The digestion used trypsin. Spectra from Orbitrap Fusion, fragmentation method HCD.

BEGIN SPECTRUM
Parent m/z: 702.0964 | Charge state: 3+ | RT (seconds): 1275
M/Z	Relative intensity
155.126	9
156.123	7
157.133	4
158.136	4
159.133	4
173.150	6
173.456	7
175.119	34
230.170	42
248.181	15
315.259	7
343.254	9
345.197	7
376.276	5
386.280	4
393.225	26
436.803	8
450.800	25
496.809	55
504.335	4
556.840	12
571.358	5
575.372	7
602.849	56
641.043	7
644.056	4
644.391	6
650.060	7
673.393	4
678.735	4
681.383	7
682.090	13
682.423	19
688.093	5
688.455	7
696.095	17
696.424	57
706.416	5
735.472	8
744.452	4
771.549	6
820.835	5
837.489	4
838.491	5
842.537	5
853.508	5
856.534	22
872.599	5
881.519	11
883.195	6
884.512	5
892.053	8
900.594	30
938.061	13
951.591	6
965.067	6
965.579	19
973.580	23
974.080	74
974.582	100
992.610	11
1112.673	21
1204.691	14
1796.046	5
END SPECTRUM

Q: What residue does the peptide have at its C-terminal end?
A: R, that is, arginine.

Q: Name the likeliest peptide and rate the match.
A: [TMT6plex]-IK[TMT6plex]AEPDK[TMT6plex]IEAFR
Conf.: 99%

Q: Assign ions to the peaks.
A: y1 = 175.119, cleaved tag = 230.170, a1 = 315.259, b1 = 343.254, b3++ = 386.280, y3 = 393.225, b4++ = 450.800, y6++ = 496.809, b6++ = 556.840, y8++ = 602.849, p-H2O+++ = 696.095, p-NH3+++ = 696.424, b7++ = 735.472, b3 = 771.549, b9++ = 856.534, a4 = 872.599, y11++ = 881.519, b10++ = 892.053, b4 = 900.594, b11++ = 965.579, y6 = 992.610, b6 = 1112.673, y8 = 1204.691

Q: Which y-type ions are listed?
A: y1, y3, y6, y8 and y11.

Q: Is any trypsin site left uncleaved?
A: Count: 2. Location: after K2 and K7.

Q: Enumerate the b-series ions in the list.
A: b1, b3, b4, b6, b7, b9, b10 and b11.